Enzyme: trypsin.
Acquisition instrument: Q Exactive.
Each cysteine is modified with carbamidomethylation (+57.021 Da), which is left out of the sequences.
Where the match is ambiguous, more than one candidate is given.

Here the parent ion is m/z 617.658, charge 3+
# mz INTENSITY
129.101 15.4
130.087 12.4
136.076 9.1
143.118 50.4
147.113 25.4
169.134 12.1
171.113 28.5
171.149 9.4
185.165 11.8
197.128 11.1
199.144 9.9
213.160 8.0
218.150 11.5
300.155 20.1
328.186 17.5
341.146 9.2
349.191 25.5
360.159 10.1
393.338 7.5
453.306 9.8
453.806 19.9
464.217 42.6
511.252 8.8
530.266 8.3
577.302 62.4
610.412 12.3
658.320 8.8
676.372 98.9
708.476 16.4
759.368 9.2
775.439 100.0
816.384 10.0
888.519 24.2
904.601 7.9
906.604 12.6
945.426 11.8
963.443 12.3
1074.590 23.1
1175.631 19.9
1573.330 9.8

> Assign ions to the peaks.
mz,ion
147.113,y1+ +K
218.150,y2+ +A
349.191,y3+ +M
464.217,y4+ +D
577.302,y5+ +L
676.372,y6+ +V
775.439,y7+ +V
888.519,y8+ +I
1074.590,y10+ +GE
1175.631,y11+ +T
171.113,b2+ +AV
300.155,b3+ +E
963.443,b10+
129.101,y1-H2O+
130.087,y1-NH3+
511.252,b6-H2O+
658.320,b7-H2O+
759.368,b8-H2O+
816.384,b9-H2O+
945.426,b10-H2O+
143.118,a2+
171.149,int VV-CO
185.165,int IV-CO
199.144,int VV
213.160,int IV
328.186,int VLD
360.159,int LDM

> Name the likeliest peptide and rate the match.
1) AVEAGTFTGEIVVLDMAK (0.99)